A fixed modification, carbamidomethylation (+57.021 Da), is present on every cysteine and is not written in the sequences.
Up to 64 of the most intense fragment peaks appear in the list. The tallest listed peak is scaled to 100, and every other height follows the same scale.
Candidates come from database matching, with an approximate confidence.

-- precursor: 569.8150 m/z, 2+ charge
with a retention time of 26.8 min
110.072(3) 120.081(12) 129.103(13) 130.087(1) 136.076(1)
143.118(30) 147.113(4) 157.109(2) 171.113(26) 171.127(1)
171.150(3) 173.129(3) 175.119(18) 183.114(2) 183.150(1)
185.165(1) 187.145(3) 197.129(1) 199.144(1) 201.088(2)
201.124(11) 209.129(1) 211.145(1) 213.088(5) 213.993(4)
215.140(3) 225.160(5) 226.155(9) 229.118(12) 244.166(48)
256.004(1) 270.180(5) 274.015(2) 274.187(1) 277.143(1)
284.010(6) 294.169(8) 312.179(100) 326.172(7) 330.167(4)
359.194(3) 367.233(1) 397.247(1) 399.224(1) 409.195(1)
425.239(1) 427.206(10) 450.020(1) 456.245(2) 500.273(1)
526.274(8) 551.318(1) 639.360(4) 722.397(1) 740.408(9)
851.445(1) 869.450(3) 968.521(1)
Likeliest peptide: AVVETLVN[+0.9840]HR - 0.99
Error: +1.1 ppm
Matched intensity: 65%
Bond coverage: 8 of 9
Organism: Homo sapiens
Precursor neutral mass: 1137.615 Da
Residues the ladder does not order: A1-V2
Matched peaks: y2 at 312.179 | a2 at 143.118 | b2 at 171.113 | y1 at 175.119 | int(VE) at 229.118 | int(VE-CO) at 201.124 | y3 at 427.206 | y6 at 740.408 | y2-H2O at 294.169 | y4 at 526.274 | b3 at 270.180 | y5 at 639.360 | int(VET) at 330.167 | y7 at 869.450 | imm H at 110.072 | int(TL) at 215.140 | int(VV-CO) at 171.150 | int(TL-CO) at 187.145 | y1-H2O at 157.109 | int(TL-H2O) at 197.129 | y7-H2O at 851.445 | y6-H2O at 722.397 | b4 at 399.224 | y3-H2O at 409.195 | y8 at 968.521 | b5 at 500.273 | int(VV) at 199.144

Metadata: The sample derives from Homo sapiens. Method used for fragmentation: HCD.